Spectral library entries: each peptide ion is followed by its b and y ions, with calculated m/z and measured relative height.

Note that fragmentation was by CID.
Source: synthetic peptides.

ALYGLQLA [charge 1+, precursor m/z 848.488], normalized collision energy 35
'331.198','2'(y3)  '405.213','2'(b4)  '444.282','1'(y4)
'501.303','2'(y5)  '518.297','12'(b5)  '646.356','35'(b6)
'664.366','15'(y6)  '759.440','100'(b7)  '777.451','2'(y7)

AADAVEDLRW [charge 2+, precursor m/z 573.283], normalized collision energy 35
'205.097','27'(y1)  '258.108','11'(b3)  '329.146','21'(b4)
'361.198','25'(y2)  '409.214','2'(y6^2)  '428.214','46'(b5)
'444.732','2'(y7^2)  '471.238','33'(b9^2)  '474.282','14'(y3)
'502.246','10'(y8^2)  '537.764','5'(y9^2)  '557.257','17'(b6)
'589.309','28'(y4)  '672.284','7'(b7)  '718.352','100'(y5)
'785.368','13'(b8)  '817.420','35'(y6)  '888.457','6'(y7)
'941.469','90'(b9)  '1003.484','8'(y8)

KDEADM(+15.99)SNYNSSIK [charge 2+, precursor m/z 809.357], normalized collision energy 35
'347.229','6'(y3)  '434.261','12'(y4)  '444.209','6'(b4)
'548.304','18'(y5)  '559.236','82'(b5)  '592.730','6'(b10^2)
'706.271','12'(b6)  '711.367','18'(y6)  '745.309','12'(y13^2)
'793.303','12'(b7)  '825.410','18'(y7)  '907.346','6'(b8)
'912.442','47'(y8)  '1059.478','100'(y9)  '1070.410','12'(b9)
'1174.505','29'(y10)  '1184.452','12'(b10)  '1245.542','24'(y11)
'1271.484','6'(b11)  '1358.516','12'(b12)  '1374.584','24'(y12)
'1471.601','24'(b13)  '1489.611','35'(y13)

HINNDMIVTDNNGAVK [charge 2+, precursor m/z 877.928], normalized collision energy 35
'251.150','13'(b2)  '317.218','7'(y3)  '365.193','7'(b3)
'374.240','7'(y4)  '409.704','4'(y8^2)  '459.238','2'(y9^2)
'469.232','2'(b8^2)  '479.236','9'(b4)  '488.283','9'(y5)
'519.755','6'(b9^2)  '577.269','15'(b10^2)  '581.300','6'(y11^2)
'594.263','43'(b5)  '602.326','52'(y6)  '634.290','24'(b11^2)
'638.814','6'(y12^2)  '691.312','15'(b12^2)  '717.353','26'(y7)
'725.304','37'(b6)  '755.341','13'(b14^2)  '804.875','11'(b15^2)
'809.399','7'(y15^2)  '818.400','100'(y8)  '838.388','72'(b7)
'917.469','78'(y9)  '937.456','50'(b8)  '1030.553','20'(y10)
'1038.504','17'(b9)  '1153.531','31'(b10)  '1161.593','35'(y11)
'1267.574','4'(b11)  '1276.620','11'(y12)  '1381.616','9'(b12)
'1390.663','9'(y13)  '1504.706','35'(y14)  '1509.675','2'(b14)

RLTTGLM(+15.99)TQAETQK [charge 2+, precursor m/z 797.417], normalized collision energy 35
'270.192','2'(b2)  '275.171','9'(y2)  '371.240','6'(b3)
'376.219','50'(y3)  '395.218','4'(b7^2)  '445.742','6'(b8^2)
'472.288','9'(b4)  '505.262','15'(y4)  '529.309','7'(b5)
'545.290','13'(b10^2)  '576.299','31'(y5)  '609.811','7'(b11^2)
'642.393','50'(b6)  '660.335','13'(b12^2)  '704.357','9'(y6)
'719.366','4'(y13^2)  '724.364','13'(b13^2)  '789.429','50'(b7)
'805.405','9'(y7)  '890.476','22'(b8)  '952.440','9'(y8)
'1018.535','63'(b9)  '1089.572','41'(b10)  '1122.546','6'(y10)
'1218.615','100'(b11)  '1223.594','6'(y11)  '1319.662','39'(b12)
'1324.641','4'(y12)  '1437.725','6'(y13)  '1447.721','33'(b13)

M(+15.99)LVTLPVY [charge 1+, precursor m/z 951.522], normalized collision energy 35
'360.195','7'(b3)  '378.202','23'(y3)  '461.243','6'(b4)
'491.286','10'(y4)  '574.327','100'(b5)  '592.334','8'(y5)
'671.380','4'(b6)  '691.403','2'(y6)  '770.448','16'(b7)

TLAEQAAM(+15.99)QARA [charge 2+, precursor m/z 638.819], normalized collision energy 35
'246.156','22'(y2)  '286.176','6'(b3)  '317.193','10'(y3)
'415.219','10'(b4)  '431.714','5'(y8^2)  '445.252','20'(y4)
'496.235','5'(y9^2)  '531.753','6'(y10^2)  '543.277','12'(b5)
'588.296','3'(y11^2)  '592.287','24'(y5)  '594.296','100'(b11^2)
'614.314','16'(b6)  '663.324','35'(y6)  '685.352','10'(b7)
'734.361','31'(y7)  '832.387','10'(b8)  '862.420','30'(y8)
'960.445','10'(b9)  '991.463','14'(y9)  '1031.483','41'(b10)

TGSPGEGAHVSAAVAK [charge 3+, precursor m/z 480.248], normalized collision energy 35
'159.076','4'(b2)  '246.108','9'(b3)  '391.730','4'(y8^2)
'397.675','4'(b9^2)  '427.248','21'(y9^2)  '455.759','4'(y10^2)
'459.293','4'(y5)  '520.280','5'(y11^2)  '548.791','7'(y12^2)
'597.317','100'(y13^2)  '640.833','32'(y14^2)  '669.344','7'(y15^2)

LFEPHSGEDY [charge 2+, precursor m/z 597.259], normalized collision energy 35
'182.081','7'(y1)  '261.160','50'(b2)  '297.108','8'(y2)
'390.202','19'(b3)  '426.151','2'(y3)  '449.209','3'(b8^2)
'467.183','8'(y8^2)  '483.172','3'(y4)  '506.722','33'(b9^2)
'540.717','17'(y9^2)  '570.204','8'(y5)  '624.314','8'(b5)
'707.263','13'(y6)  '711.346','3'(b6)  '768.367','2'(b7)
'804.316','98'(y7)  '897.410','14'(b8)  '933.358','100'(y8)
'1012.437','20'(b9)  '1080.427','11'(y9)

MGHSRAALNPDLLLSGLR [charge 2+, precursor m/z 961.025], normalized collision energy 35
'326.128','2'(b3)  '345.224','2'(y3)  '413.160','2'(b4)
'432.257','4'(y4)  '469.735','2'(b9^2)  '492.298','1'(y9^2)
'518.261','1'(b10^2)  '545.341','4'(y5)  '549.319','4'(y10^2)
'569.261','10'(b5)  '575.775','8'(b11^2)  '632.317','9'(b12^2)
'640.298','6'(b6)  '658.425','5'(y6)  '676.898','4'(y13^2)
'688.859','10'(b13^2)  '711.336','4'(b7)  '745.401','2'(b14^2)
'754.949','6'(y14^2)  '771.509','92'(y7)  '788.917','6'(b15^2)
'798.465','10'(y15^2)  '817.428','2'(b16^2)  '824.420','11'(b8)
'866.995','6'(y16^2)  '873.970','4'(b17^2)  '886.536','6'(y8)
'895.505','8'(y17^2)  '938.463','50'(b9)  '983.588','16'(y9)
'1035.515','4'(b10)  '1097.631','14'(y10)  '1150.542','100'(b11)
'1210.715','12'(y11)  '1263.626','11'(b12)  '1281.753','12'(y12)
'1352.790','18'(y13)  '1376.710','4'(b13)  '1489.794','6'(b14)
'1576.826','5'(b15)  '1746.932','8'(b17)

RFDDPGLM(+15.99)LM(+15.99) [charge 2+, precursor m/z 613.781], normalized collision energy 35
'279.137','41'(y2)  '304.177','1'(b2)  '401.198','2'(b7^2)
'419.204','13'(b3)  '426.173','49'(y3)  '474.716','16'(b8^2)
'531.258','17'(b9^2)  '534.231','100'(b4)  '539.257','6'(y4)
'596.278','8'(y5)  '631.283','4'(b5)  '688.305','6'(b6)
'693.331','79'(y6)  '801.389','61'(b7)  '808.358','12'(y7)
'948.424','69'(b8)  '1061.508','43'(b9)

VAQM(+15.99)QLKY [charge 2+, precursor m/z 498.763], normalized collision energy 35
'171.113','7'(b2)  '182.081','20'(y1)  '276.163','3'(y4^2)
'299.171','6'(b3)  '310.176','48'(y2)  '408.226','29'(b7^2)
'413.710','47'(y6^2)  '423.260','12'(y3)  '446.207','14'(b4)
'449.229','18'(y7^2)  '551.319','8'(y4)  '574.265','12'(b5)
'687.349','100'(b6)  '698.354','21'(y5)  '815.444','44'(b7)
'826.413','35'(y6)  '897.450','13'(y7)

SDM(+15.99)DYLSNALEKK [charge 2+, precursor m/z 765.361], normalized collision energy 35
'275.208','13'(y2)  '404.250','9'(y3)  '465.129','17'(b4)
'517.334','13'(y4)  '533.301','13'(y9^2)  '588.372','9'(y5)
'590.814','4'(y10^2)  '628.192','17'(b5)  '664.332','100'(y11^2)
'702.414','22'(y6)  '721.845','9'(y12^2)  '741.276','13'(b6)
'789.446','74'(y7)  '902.531','57'(y8)  '1013.388','9'(b9)
'1065.594','43'(y9)  '1126.472','4'(b10)  '1180.621','17'(y10)
'1255.515','9'(b11)

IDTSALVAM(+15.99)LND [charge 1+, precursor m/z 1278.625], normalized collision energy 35
'488.235','7'(b5)  '508.207','4'(y4)  '579.244','18'(y5)
'601.319','8'(b6)  '678.313','20'(y6)  '700.388','43'(b7)
'771.425','26'(b8)  '791.397','14'(y7)  '862.434','12'(y8)
'918.460','78'(b9)  '949.466','10'(y9)  '1031.544','100'(b10)
'1050.514','10'(y10)  '1145.587','62'(b11)  '1165.541','3'(y11)